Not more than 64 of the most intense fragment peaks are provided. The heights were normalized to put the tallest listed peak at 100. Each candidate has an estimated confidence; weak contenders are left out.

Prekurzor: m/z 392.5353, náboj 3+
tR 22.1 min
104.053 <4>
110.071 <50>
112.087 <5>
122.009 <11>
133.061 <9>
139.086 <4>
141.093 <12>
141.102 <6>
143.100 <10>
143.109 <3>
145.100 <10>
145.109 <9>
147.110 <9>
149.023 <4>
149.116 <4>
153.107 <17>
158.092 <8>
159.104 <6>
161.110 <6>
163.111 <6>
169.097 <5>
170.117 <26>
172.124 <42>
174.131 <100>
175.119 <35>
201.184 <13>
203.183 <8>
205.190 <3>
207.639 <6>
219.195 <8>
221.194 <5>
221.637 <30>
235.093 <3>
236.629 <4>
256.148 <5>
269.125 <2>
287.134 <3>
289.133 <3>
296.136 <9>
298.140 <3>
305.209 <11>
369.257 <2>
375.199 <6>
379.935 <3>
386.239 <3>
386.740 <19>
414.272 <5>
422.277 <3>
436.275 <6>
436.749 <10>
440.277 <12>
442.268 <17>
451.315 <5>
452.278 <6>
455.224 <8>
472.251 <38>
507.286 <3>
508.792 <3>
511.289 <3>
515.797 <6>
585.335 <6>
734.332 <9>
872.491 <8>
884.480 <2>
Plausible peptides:
  (+304.21)-HC(+45.99)LPAER (0.98)
Formula: C42[13C]7H82N15[15N]O13S2
Monoisotopic mass: 1174.5894 Da
Mass error: -4.5 ppm
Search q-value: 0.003
Precursor neutral mass: 1174.584 Da
Specificity: one end was not made by the enzyme
Residues the ladder does not order: A5-E6
Fragment matches:
110.07: imm. H
112.09: imm. R-NH3
158.09: y1-NH3
175.12: y1
221.64: b1 2+
236.63: y4 2+
287.13: y2-NH3
296.14: b2 2+
298.14: internal PAE
375.20: y3
414.27: a1
442.27: b1
455.22: y4-NH3
472.25: y4
585.34: y5
734.33: y6

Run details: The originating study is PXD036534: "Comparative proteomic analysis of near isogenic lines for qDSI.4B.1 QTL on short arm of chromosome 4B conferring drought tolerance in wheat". This one is from Triticum aestivum. Conditions of this sample: strain: near-isogenic line pair qDSI.4B.1-8; material: flag leaf; time: 7 days after anthesis; fraction: 8. Proteins were digested with trypsin. For these measurements the instrument was Q Exactive HF.